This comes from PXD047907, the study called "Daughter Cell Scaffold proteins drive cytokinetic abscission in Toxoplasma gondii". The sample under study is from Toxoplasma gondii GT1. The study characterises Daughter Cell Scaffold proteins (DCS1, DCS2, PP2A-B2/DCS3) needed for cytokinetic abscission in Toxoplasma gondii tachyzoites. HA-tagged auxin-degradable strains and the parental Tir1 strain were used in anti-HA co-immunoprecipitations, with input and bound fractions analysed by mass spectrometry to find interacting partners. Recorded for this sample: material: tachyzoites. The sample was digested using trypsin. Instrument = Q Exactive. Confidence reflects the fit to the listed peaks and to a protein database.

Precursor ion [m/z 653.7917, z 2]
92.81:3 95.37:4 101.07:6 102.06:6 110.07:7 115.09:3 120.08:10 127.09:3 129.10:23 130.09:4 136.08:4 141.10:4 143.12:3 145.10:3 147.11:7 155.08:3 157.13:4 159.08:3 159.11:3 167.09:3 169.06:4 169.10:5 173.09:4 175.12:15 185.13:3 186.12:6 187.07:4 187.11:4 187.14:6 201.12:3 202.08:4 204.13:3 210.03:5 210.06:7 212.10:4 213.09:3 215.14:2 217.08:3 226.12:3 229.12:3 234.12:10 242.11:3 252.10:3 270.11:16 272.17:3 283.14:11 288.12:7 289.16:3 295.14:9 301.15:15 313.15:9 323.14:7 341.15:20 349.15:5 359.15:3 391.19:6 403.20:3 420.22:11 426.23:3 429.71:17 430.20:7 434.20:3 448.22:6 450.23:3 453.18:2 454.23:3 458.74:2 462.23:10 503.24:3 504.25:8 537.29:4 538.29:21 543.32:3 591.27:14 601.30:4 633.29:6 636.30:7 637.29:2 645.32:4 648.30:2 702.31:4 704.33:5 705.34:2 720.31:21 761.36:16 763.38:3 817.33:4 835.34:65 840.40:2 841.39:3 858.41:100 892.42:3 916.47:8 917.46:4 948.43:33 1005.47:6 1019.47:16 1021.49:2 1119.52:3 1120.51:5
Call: EGTALDEEASER (confidence 99%)
Theoretical neutral mass: 1305.5685 Da
Error: +0.3 ppm
Explained intensity: 33%
Bond coverage: 9 of 11
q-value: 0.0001
Protein's organism: Toxoplasma gondii
Precursor neutral mass: 1305.569 Da
Fragment annotation: a1 = 102.06; a2 = 159.08; b2-H2O = 169.06; y1 = 175.12; b2 = 187.07; b3-H2O = 270.11; b3 = 288.12; b4-H2O = 341.15; b4 = 359.15; y3 = 391.19; b5-H2O = 454.23; y4 = 462.23; y5 = 591.27; y6-H2O = 702.31; y6 = 720.31; y7-H2O = 817.33; y7 = 835.34; y8 = 948.43; y9 = 1019.47; y10 = 1120.51